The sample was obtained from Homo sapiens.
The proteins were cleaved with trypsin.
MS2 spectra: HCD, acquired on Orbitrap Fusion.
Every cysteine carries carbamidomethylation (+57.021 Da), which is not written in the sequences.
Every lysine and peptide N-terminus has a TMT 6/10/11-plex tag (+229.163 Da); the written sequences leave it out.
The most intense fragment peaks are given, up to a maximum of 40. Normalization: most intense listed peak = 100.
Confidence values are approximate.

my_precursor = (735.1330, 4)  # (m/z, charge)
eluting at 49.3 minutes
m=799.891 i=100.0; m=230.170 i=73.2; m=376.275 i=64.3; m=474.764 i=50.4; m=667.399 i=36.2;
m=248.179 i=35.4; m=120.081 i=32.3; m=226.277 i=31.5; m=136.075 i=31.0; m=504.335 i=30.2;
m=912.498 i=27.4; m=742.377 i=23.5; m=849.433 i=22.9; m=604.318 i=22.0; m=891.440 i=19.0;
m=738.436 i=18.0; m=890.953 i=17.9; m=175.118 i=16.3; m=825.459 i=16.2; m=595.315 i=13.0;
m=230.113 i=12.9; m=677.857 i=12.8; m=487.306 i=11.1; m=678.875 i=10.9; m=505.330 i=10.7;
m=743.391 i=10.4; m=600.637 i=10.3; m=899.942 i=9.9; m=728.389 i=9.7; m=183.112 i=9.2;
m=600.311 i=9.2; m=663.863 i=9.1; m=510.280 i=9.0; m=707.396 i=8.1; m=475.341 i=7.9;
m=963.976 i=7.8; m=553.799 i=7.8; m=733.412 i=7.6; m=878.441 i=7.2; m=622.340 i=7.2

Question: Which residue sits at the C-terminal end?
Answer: Lysine (K)

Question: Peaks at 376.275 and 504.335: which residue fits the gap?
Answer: The gap is 128.060, which matches glutamine (Q), residue mass 128.059.

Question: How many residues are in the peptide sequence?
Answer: The peptide is 20 residues long.

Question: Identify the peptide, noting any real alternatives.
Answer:
1. MDKN[+0.9840]ASTFEDVTQVSSAYQK	95%

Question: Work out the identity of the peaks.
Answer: 376.28 (y1) | 504.34 (y2) | 667.40 (y3) | 738.44 (y4) | 825.46 (y5) | 912.50 (y6) | 474.76 (b4²⁺) | 510.28 (b5²⁺) | 553.80 (b6²⁺) | 604.32 (b7²⁺) | 677.86 (b8²⁺) | 742.38 (b9²⁺) | 799.89 (b10²⁺) | 849.43 (b11²⁺) | 899.94 (b12²⁺) | 963.98 (b13²⁺) | 487.31 (y2-NH3) | 595.32 (b7-H2O²⁺) | 890.95 (b12-H2O²⁺) | 891.44 (b12-NH3²⁺) | 230.11 (int(TQ)) | 120.08 (imm. F) | 136.08 (imm. Y) | 230.17 (whole tag)